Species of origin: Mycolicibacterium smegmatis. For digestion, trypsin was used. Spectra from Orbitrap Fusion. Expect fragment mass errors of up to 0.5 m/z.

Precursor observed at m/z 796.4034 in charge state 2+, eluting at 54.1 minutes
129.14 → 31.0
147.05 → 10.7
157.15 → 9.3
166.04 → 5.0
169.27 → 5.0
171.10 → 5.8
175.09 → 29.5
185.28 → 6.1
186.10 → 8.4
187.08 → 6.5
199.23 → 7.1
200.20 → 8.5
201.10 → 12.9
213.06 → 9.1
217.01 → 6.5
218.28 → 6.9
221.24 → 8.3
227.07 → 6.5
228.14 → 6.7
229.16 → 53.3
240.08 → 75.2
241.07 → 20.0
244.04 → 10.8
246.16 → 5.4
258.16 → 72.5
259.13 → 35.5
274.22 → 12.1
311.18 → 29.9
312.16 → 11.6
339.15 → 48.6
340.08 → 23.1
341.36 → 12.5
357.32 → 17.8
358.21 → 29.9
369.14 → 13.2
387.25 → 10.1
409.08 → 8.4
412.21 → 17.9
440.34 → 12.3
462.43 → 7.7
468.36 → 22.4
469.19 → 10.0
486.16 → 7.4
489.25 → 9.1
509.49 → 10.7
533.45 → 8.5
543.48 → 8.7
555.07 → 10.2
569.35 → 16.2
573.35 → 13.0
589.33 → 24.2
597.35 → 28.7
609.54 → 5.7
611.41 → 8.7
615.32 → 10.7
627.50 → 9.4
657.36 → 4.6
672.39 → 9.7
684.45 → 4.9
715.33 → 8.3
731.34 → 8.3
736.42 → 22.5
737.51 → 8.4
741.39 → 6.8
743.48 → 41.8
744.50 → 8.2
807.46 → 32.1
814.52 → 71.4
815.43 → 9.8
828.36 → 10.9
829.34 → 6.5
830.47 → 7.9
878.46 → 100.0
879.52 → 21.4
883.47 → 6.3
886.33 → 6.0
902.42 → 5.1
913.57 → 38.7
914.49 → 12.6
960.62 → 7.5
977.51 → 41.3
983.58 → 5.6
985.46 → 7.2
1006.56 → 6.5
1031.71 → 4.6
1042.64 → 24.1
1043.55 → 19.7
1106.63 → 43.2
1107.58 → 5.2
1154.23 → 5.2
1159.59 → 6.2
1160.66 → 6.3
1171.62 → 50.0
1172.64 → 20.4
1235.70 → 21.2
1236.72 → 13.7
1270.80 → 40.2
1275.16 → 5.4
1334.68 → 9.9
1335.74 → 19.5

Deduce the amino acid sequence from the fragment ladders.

The precursor at m/z 796.4034, charge 2+, has a neutral mass of 1590.792 Da.

From a start of water plus a proton (19.018), the y ions read from the C-terminal end:
y1 175.09: +156.07 = R
y2 274.22: +99.13 = V
y3 387.25: +113.03 = L/I
y5 589.33: +202.08 = a gap, perhaps A + M, or D + S, or T + T
y6 736.42: +147.09 = perhaps F, or M(+15.99)
y7 807.46: +71.04 = A
y8 878.46: +71.00 = A
y9 977.51: +99.05 = V
y10 1106.63: +129.12 = E
y11 1235.70: +129.07 = E
y12 1334.68: +98.98 = V
From the last y ion to the intact peptide (MH+): 257.12 = a gap, perhaps A + W, or C(+57.02) + P, or E + K/Q, or R + T

Beginning at a proton (1.007), read the b ions from the N-terminus:
b2 258.16: +257.15 = a gap, perhaps A + W, or C(+57.02) + P, or E + K/Q, or R + T
b3 357.32: +99.16 = V
b4 486.16: +128.84 = E
b5 615.32: +129.16 = E

Partial sequence: {257.15}VEEVAA{147.09}{202.08}LVR. Read L as L or I.

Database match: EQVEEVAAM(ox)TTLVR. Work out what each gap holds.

EQ weighs 257.101, for the gap of 257.15.
M(ox) weighs 147.035, for the gap of 147.09.
TT weighs 202.095, for the gap of 202.08.
Its calculated mass is 1590.792 Da, and the precursor gives 1590.792.

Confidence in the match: almost certain, 99%
Fragment matches: 878.46 is y8 | 240.08 is b2-H2O | 258.16 is b2 | 339.15 is b3-H2O | 1106.63 is y10 | 977.51 is y9 | 807.46 is y7 | 175.09 is y1 | 597.35 is b5-H2O | 589.33 is y5 | 736.42 is y6 | 879.52 is y8 13C | 1235.70 is y11 | 357.32 is b3 | 1236.72 is y11 13C | 274.22 is y2 | 615.32 is b5 | 387.25 is y3 | 1334.68 is y12 | 157.15 is y1-H2O | 489.25 is y9++ | 737.51 is y6 13C | 960.62 is y9-NH3 | 486.16 is b4 | 985.46 is b9-H2O | 1107.58 is y10 13C